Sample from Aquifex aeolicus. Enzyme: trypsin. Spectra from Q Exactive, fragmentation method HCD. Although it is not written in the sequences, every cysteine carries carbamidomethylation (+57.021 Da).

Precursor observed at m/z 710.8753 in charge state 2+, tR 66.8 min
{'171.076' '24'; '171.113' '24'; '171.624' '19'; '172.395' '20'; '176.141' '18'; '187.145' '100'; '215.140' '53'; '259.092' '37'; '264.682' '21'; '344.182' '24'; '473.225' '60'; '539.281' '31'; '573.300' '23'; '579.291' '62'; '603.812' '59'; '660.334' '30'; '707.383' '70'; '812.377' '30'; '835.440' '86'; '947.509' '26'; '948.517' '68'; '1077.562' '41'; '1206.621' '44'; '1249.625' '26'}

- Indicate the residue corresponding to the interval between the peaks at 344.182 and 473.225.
  The spacing comes out at 129.043. That corresponds to glutamate (E), residue mass 129.043.

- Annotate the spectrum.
  579.29: y5; 707.38: y6 +K; 835.44: y7 +Q; 948.52: y8 +I; 1077.56: y9 +E; 539.28: y9++; 1206.62: y10 +E; 603.81: y10++; 215.14: b2 +TL; 344.18: b3 +E; 473.23: b4 +E; 187.15: a2; 259.09: int. EE

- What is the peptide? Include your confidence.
  * TLEEIQKGEFAR	confident, 99%

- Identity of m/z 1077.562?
  The ion at m/z 1077.562 is y9, corresponding to the last 9 residues (EIQKGEFAR), charge 1+.

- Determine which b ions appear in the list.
  b2, b3 and b4.

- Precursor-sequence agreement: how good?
  The computed m/z is 710.8752; the error is therefore +0.2 ppm.

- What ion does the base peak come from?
  m/z 187.145 is assigned as a2, that is, the first 2 residues (TL), charge 1+, minus CO.